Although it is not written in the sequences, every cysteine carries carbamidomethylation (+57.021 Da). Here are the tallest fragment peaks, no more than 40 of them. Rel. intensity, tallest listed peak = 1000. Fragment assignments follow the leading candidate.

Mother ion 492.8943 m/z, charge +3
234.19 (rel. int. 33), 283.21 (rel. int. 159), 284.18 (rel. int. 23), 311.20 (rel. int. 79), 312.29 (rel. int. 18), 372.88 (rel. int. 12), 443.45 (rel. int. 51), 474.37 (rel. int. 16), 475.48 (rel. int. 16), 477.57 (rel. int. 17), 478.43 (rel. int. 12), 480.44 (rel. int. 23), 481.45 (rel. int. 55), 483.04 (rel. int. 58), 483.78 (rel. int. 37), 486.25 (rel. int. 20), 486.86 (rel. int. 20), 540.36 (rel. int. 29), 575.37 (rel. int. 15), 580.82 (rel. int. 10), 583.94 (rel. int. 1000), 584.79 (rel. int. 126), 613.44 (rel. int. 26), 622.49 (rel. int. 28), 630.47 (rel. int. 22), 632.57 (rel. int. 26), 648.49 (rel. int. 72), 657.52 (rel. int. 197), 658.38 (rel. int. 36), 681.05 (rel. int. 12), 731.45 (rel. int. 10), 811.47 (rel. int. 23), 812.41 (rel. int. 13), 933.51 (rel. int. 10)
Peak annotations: y(2) +SK (234.19), y(8)^2 (483.04), y(9)^2 +D (540.36), y(10)^2 +S (583.94), y(11)^2 +F (657.52), b(2) +YF (311.20), b(10)^2 (622.49), y(11)-H2O^2 (648.49), b(10)-H2O^2 (613.44), a(2) (283.21)
Best candidate: YFSDCAIKEESK 90%
PTMs: only the fixed ones | Formula: C64H97N15O23S | Monoisotopic mass: 1475.6602 Da | Error: +0.6 ppm | Intensity explained: 73% | Backbone bonds with an ion: 5 of 11 | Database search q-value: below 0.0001 | Residues whose order the peaks leave open: C5-E10, S11-K12

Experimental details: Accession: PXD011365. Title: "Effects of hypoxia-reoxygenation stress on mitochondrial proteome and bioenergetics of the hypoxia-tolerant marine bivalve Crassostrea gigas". This sample is of Magallana gigas origin. Sample details: material: gill mitochondria; extract: phosphoprotein-enriched mitochondrial proteins. The proteins underwent trypsin digestion. Fragment tolerance: 0.5 m/z.